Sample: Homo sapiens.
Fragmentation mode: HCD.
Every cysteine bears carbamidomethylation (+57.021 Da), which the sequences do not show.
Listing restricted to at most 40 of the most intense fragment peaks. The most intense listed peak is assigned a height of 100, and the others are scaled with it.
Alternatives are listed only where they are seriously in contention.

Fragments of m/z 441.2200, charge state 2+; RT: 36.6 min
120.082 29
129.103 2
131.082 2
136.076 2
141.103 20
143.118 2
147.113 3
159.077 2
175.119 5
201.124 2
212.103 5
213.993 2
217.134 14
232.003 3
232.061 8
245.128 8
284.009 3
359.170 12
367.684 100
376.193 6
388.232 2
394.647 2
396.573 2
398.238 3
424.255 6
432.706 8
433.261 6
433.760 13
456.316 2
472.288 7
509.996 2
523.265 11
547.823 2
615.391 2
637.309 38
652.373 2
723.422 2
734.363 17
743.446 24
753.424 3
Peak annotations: 120.08 Imm-F | 175.12 y1 | 212.10 PN internal | 217.13 a2 | 245.13 b2 | 359.17 b3 | 367.68 y6++ | 376.19 y3 | 432.71 precursor-NH3++ | 523.27 y4 | 637.31 y5 | 734.36 y6
Interpretation: FPNFNSR (confidence 98%)
Modified residues: none; Calculated mass: 880.4192 Da; Explained intensity: 66%; Backbone bonds with an ion: 5 of 6; Protein match: FAST kinase domain-containing protein 4 (TBRG4, Q969Z0); Position in protein: 568-574; Species: Homo sapiens; Observed mass: 880.425 Da